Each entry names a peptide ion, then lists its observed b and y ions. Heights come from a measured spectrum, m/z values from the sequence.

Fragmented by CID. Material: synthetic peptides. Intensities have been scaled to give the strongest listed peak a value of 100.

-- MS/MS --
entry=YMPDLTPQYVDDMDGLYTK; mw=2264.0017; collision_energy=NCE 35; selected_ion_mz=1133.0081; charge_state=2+
m/z & Intensity & assignment \\
392.164 & 1 & b(3) \\
411.224 & 2 & y(3) \\
507.191 & 1 & b(4) \\
524.308 & 1 & y(4) \\
529.229 & 1 & y(9)++ \\
581.329 & 4 & y(5) \\
620.275 & 2 & b(5) \\
660.295 & 1 & y(11)++ \\
696.356 & 1 & y(6) \\
721.323 & 10 & b(6) \\
724.324 & 1 & y(12)++ \\
772.851 & 3 & y(13)++ \\
818.375 & 1 & b(7) \\
823.374 & 2 & y(14)++ \\
827.397 & 4 & y(7) \\
879.916 & 1 & y(15)++ \\
937.430 & 1 & y(16)++ \\
942.424 & 4 & y(8) \\
946.434 & 1 & b(8) \\
985.956 & 100 & y(17)++ \\
1051.476 & 3 & y(18)++ \\
1057.451 & 7 & y(9) \\
1109.497 & 2 & b(9) \\
1156.519 & 5 & y(10) \\
1208.566 & 2 & b(10) \\
1319.582 & 5 & y(11) \\
1323.593 & 1 & b(11) \\
1438.620 & 1 & b(12) \\
1447.641 & 1 & y(12) \\
1544.694 & 60 & y(13) \\
1569.660 & 1 & b(13) \\
1645.741 & 11 & y(14) \\
1684.687 & 1 & b(14) \\
1741.708 & 1 & b(15) \\
1758.825 & 2 & y(15) \\
1854.792 & 1 & b(16) \\
1873.852 & 1 & y(16) \\
1970.905 & 2 & y(17) \\

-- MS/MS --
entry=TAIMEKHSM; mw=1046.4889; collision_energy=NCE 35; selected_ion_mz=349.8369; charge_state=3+
m/z & Intensity & assignment \\
150.058 & 2 & y(1) \\
173.092 & 16 & b(2) \\
237.090 & 3 & y(2) \\
251.626 & 3 & y(4)++ \\
286.176 & 2 & b(3) \\
316.147 & 3 & y(5)++ \\
374.149 & 1 & y(3) \\
381.667 & 8 & y(6)++ \\
406.210 & 1 & b(7)++ \\
417.217 & 1 & b(4) \\
438.209 & 100 & y(7)++ \\
449.726 & 5 & b(8)++ \\
473.728 & 55 & y(8)++ \\
502.244 & 1 & y(4) \\
546.259 & 1 & b(5) \\
631.287 & 3 & y(5) \\
674.354 & 1 & b(6) \\
762.327 & 1 & y(6) \\

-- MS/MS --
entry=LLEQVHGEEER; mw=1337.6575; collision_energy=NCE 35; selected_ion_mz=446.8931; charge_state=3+
m/z & Intensity & assignment \\
175.119 & 1 & y(1) \\
217.106 & 1 & y(3)++ \\
227.175 & 9 & b(2) \\
304.162 & 2 & y(2) \\
310.138 & 1 & y(5)++ \\
356.218 & 1 & b(3) \\
360.706 & 1 & b(6)++ \\
378.667 & 1 & y(6)++ \\
389.216 & 1 & b(7)++ \\
428.201 & 2 & y(7)++ \\
433.204 & 1 & y(3) \\
453.738 & 1 & b(8)++ \\
484.277 & 1 & b(4) \\
492.231 & 2 & y(8)++ \\
518.259 & 1 & b(9)++ \\
556.752 & 100 & y(9)++ \\
562.247 & 1 & y(4) \\
583.345 & 1 & b(5) \\
613.294 & 14 & y(10)++ \\
619.268 & 1 & y(5) \\
720.404 & 1 & b(6) \\
756.327 & 1 & y(6) \\
777.425 & 1 & b(7) \\
855.396 & 1 & y(7) \\
906.468 & 1 & b(8) \\
983.454 & 1 & y(8) \\

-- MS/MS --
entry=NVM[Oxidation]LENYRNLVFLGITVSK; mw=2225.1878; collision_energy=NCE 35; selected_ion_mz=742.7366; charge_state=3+
m/z & Intensity & assignment \\
214.119 & 1 & b(2) \\
234.145 & 3 & y(2) \\
274.176 & 1 & y(5)++ \\
333.213 & 5 & y(3) \\
359.229 & 1 & y(7)++ \\
361.154 & 3 & b(3) \\
432.763 & 2 & y(8)++ \\
434.261 & 10 & y(4) \\
474.238 & 3 & b(4) \\
482.297 & 3 & y(9)++ \\
518.748 & 5 & b(8)++ \\
547.345 & 13 & y(5) \\
575.769 & 16 & b(9)++ \\
603.281 & 5 & b(5) \\
604.366 & 78 & y(6) \\
632.311 & 90 & b(10)++ \\
673.911 & 31 & y(12)++ \\
681.845 & 100 & b(11)++ \\
717.324 & 32 & b(6) \\
717.451 & 32 & y(7) \\
755.380 & 46 & b(12)++ \\
755.443 & 46 & y(13)++ \\
811.922 & 72 & b(13)++ \\
812.464 & 72 & y(14)++ \\
864.519 & 85 & y(8) \\
876.986 & 20 & y(15)++ \\
880.387 & 4 & b(7) \\
896.974 & 6 & b(15)++ \\
933.528 & 26 & y(16)++ \\
947.498 & 16 & b(16)++ \\
963.587 & 33 & y(9) \\
997.032 & 3 & b(17)++ \\
1036.488 & 2 & b(8) \\
1056.580 & 1 & y(18)++ \\
1076.671 & 3 & y(10) \\
1150.531 & 2 & b(9) \\
1190.714 & 3 & y(11) \\
1263.615 & 3 & b(10) \\
1346.815 & 1 & y(12) \\
1362.683 & 3 & b(11) \\
1509.752 & 1 & b(12) \\
1509.879 & 1 & y(13) \\
1622.836 & 1 & b(13) \\
1623.922 & 1 & y(14) \\

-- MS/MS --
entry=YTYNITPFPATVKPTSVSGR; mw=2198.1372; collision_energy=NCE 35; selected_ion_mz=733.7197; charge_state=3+
m/z & Intensity & assignment \\
253.140 & 1 & y(5)++ \\
265.118 & 2 & b(2) \\
319.172 & 1 & y(3) \\
352.190 & 1 & y(7)++ \\
416.238 & 1 & y(8)++ \\
418.241 & 1 & y(4) \\
428.182 & 2 & b(3) \\
465.772 & 1 & y(9)++ \\
505.273 & 1 & y(5) \\
516.296 & 2 & y(10)++ \\
542.225 & 5 & b(4) \\
600.341 & 7 & y(12)++ \\
606.321 & 2 & y(6) \\
655.309 & 11 & b(5) \\
673.875 & 4 & y(13)++ \\
703.373 & 10 & y(7) \\
722.401 & 59 & y(14)++ \\
748.893 & 1 & b(13)++ \\
756.356 & 4 & b(6) \\
772.925 & 100 & y(15)++ \\
797.419 & 1 & b(14)++ \\
829.467 & 26 & y(16)++ \\
831.468 & 2 & y(8) \\
853.409 & 1 & b(7) \\
886.489 & 24 & y(17)++ \\
930.537 & 1 & y(9) \\
968.020 & 24 & y(18)++ \\
984.509 & 2 & b(18)++ \\
1000.477 & 3 & b(8) \\
1013.020 & 10 & b(19)++ \\
1018.544 & 3 & y(19)++ \\
1031.584 & 1 & y(10) \\
1097.530 & 1 & b(9) \\
1102.621 & 1 & y(11) \\
1168.567 & 1 & b(10) \\
1199.674 & 1 & y(12) \\
1269.615 & 1 & b(11) \\
1346.743 & 1 & y(13) \\
1368.683 & 1 & b(12) \\
1443.795 & 1 & y(14) \\
1657.927 & 1 & y(16) \\

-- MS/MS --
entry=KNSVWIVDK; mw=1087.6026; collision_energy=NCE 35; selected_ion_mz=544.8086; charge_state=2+
m/z & Intensity & assignment \\
215.126 & 1 & b(4)++ \\
243.145 & 7 & b(2) \\
262.140 & 21 & y(2) \\
308.166 & 1 & b(5)++ \\
330.177 & 1 & b(3) \\
361.208 & 21 & y(3) \\
380.224 & 1 & y(6)++ \\
414.242 & 3 & b(7)++ \\
429.246 & 4 & b(4) \\
471.756 & 2 & b(8)++ \\
474.292 & 14 & y(4) \\
480.761 & 5 & y(8)++ \\
615.325 & 6 & b(5) \\
660.372 & 27 & y(5) \\
728.409 & 12 & b(6) \\
759.440 & 11 & y(6) \\
827.477 & 23 & b(7) \\
846.472 & 37 & y(7) \\
942.504 & 30 & b(8) \\
960.515 & 100 & y(8) \\

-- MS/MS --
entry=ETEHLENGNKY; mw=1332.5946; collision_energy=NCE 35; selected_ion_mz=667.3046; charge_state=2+
m/z & Intensity & assignment \\
231.098 & 4 & b(2) \\
298.145 & 1 & y(5)++ \\
305.645 & 1 & b(5)++ \\
310.176 & 36 & y(2) \\
360.140 & 4 & b(3) \\
419.209 & 1 & y(7)++ \\
424.219 & 8 & y(3) \\
427.188 & 1 & b(7)++ \\
481.241 & 34 & y(4) \\
487.738 & 85 & y(8)++ \\
497.199 & 33 & b(4) \\
552.259 & 48 & y(9)++ \\
576.768 & 78 & b(10)++ \\
595.283 & 100 & y(5) \\
602.783 & 47 & y(10)++ \\
610.283 & 74 & b(5) \\
724.326 & 93 & y(6) \\
739.326 & 84 & b(6) \\
837.410 & 96 & y(7) \\
853.369 & 41 & b(7) \\
910.390 & 23 & b(8) \\
974.469 & 65 & y(8) \\
1024.433 & 98 & b(9) \\
1103.512 & 16 & y(9) \\
1152.528 & 8 & b(10) \\

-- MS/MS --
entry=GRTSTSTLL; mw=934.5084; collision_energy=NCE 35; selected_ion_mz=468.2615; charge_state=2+
m/z & Intensity & assignment \\
132.102 & 1 & y(1) \\
214.130 & 1 & b(2) \\
245.186 & 20 & y(2) \\
252.132 & 1 & b(5)++ \\
315.178 & 1 & b(3) \\
346.172 & 10 & b(7)++ \\
346.234 & 10 & y(3) \\
402.714 & 100 & b(8)++ \\
433.266 & 13 & y(4) \\
439.751 & 3 & y(8)++ \\
503.257 & 6 & b(5) \\
534.313 & 1 & y(5) \\
590.289 & 7 & b(6) \\
621.345 & 2 & y(6) \\
691.337 & 38 & b(7) \\
722.393 & 4 & y(7) \\
804.421 & 44 & b(8) \\
878.494 & 1 & y(8) \\

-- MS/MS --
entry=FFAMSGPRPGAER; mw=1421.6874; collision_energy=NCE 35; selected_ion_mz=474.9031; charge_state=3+
m/z & Intensity & assignment \\
175.119 & 1 & y(1) \\
188.103 & 1 & y(3)++ \\
216.614 & 1 & y(4)++ \\
265.140 & 1 & y(5)++ \\
295.144 & 11 & b(2) \\
304.162 & 1 & y(2) \\
343.191 & 1 & y(6)++ \\
366.181 & 3 & b(3) \\
375.199 & 1 & y(3) \\
391.717 & 1 & y(7)++ \\
420.228 & 3 & y(8)++ \\
432.220 & 1 & y(4) \\
447.718 & 3 & b(8)++ \\
463.744 & 8 & y(9)++ \\
496.245 & 1 & b(9)++ \\
497.222 & 1 & b(4) \\
524.755 & 1 & b(10)++ \\
529.264 & 8 & y(10)++ \\
529.273 & 8 & y(5) \\
560.274 & 1 & b(11)++ \\
564.783 & 100 & y(11)++ \\
584.254 & 1 & b(5) \\
624.795 & 1 & b(12)++ \\
638.317 & 6 & y(12)++ \\
641.275 & 1 & b(6) \\
685.374 & 1 & y(6) \\
738.328 & 1 & b(7) \\
782.427 & 1 & y(7) \\
839.448 & 1 & y(8) \\
894.429 & 1 & b(8) \\
926.480 & 1 & y(9) \\
1048.503 & 1 & b(10) \\

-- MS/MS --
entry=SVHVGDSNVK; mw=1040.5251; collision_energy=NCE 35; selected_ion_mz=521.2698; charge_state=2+
m/z & Intensity & assignment \\
147.113 & 1 & y(1) \\
187.108 & 1 & b(2) \\
240.632 & 1 & b(5)++ \\
246.181 & 1 & y(2) \\
298.145 & 1 & b(6)++ \\
310.156 & 1 & y(6)++ \\
324.167 & 22 & b(3) \\
341.661 & 1 & b(7)++ \\
359.690 & 1 & y(7)++ \\
360.224 & 1 & y(3) \\
423.235 & 18 & b(4) \\
428.220 & 100 & y(8)++ \\
447.256 & 12 & y(4) \\
448.217 & 2 & b(9)++ \\
477.754 & 2 & y(9)++ \\
480.257 & 2 & b(5) \\
562.283 & 3 & y(5) \\
595.283 & 9 & b(6) \\
619.305 & 42 & y(6) \\
682.315 & 1 & b(7) \\
718.373 & 31 & y(7) \\
796.358 & 4 & b(8) \\
855.432 & 7 & y(8) \\
895.427 & 10 & b(9) \\
954.500 & 1 & y(9) \\

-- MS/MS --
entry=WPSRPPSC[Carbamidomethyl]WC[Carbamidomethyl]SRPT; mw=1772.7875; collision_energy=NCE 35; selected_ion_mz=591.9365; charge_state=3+
m/z & Intensity & assignment \\
187.113 & 1 & y(3)++ \\
217.118 & 2 & y(2) \\
230.629 & 1 & y(4)++ \\
264.140 & 1 & b(4)++ \\
284.139 & 2 & b(2) \\
310.645 & 1 & y(5)++ \\
312.666 & 1 & b(5)++ \\
361.193 & 1 & b(6)++ \\
371.171 & 1 & b(3) \\
373.219 & 1 & y(3) \\
403.684 & 3 & y(6)++ \\
404.709 & 1 & b(7)++ \\
460.251 & 6 & y(4) \\
483.700 & 3 & y(7)++ \\
527.216 & 1 & y(8)++ \\
527.273 & 1 & b(4) \\
577.764 & 5 & b(9)++ \\
620.282 & 8 & y(5) \\
624.268 & 5 & y(10)++ \\
624.325 & 5 & b(5) \\
657.779 & 1 & b(10)++ \\
701.295 & 1 & b(11)++ \\
702.319 & 14 & y(11)++ \\
721.378 & 1 & b(6) \\
779.346 & 1 & b(12)++ \\
794.361 & 100 & y(13)++ \\
806.361 & 4 & y(6) \\
808.410 & 1 & b(7) \\
827.872 & 1 & b(13)++ \\
966.392 & 1 & y(7) \\
968.441 & 1 & b(8) \\
1053.424 & 1 & y(8) \\
1154.520 & 1 & b(9) \\
1247.530 & 1 & y(10) \\

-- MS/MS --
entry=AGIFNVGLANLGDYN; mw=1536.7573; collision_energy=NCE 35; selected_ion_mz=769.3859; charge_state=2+
m/z & Intensity & assignment \\
242.150 & 3 & b(3) \\
296.124 & 11 & y(2) \\
389.218 & 10 & b(4) \\
411.151 & 4 & y(3) \\
468.173 & 22 & y(4) \\
503.261 & 16 & b(5) \\
581.257 & 42 & y(5) \\
602.330 & 51 & b(6) \\
659.351 & 6 & b(7) \\
695.299 & 78 & y(6) \\
772.435 & 2 & b(8) \\
843.472 & 53 & b(9) \\
879.421 & 11 & y(8) \\
936.442 & 100 & y(9) \\
957.515 & 24 & b(10) \\
1035.510 & 38 & y(10) \\
1070.599 & 43 & b(11) \\
1127.621 & 7 & b(12) \\
1149.553 & 32 & y(11) \\
1242.648 & 27 & b(13) \\
1296.622 & 7 & y(12) \\
1405.711 & 23 & b(14) \\